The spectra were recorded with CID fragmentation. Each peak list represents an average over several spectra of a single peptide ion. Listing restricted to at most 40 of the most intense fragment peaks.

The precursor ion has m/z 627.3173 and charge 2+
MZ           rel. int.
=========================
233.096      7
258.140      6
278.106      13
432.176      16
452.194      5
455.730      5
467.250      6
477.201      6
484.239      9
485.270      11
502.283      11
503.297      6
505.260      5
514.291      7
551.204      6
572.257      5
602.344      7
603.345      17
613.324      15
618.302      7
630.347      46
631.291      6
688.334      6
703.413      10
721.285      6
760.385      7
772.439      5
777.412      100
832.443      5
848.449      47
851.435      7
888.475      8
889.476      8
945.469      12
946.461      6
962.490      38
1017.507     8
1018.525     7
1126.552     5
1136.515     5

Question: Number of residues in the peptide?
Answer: 11 residues in total.

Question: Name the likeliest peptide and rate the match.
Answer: GAYNAFQNLQK - 99%

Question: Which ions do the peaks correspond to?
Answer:
y_2-NH3	258.140
int. YN	278.106
b_5	477.201
int. QNLQ	484.239
y_5-NH3	613.324
precursor-H2O²⁺	618.302
y_5	630.347
y_6-NH3	760.385
y_6	777.412
y_7	848.449
y_8-NH3	945.469
y_8-NH3 isotope	946.461
y_8	962.490

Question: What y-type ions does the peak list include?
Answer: y5, y6, y7 and y8.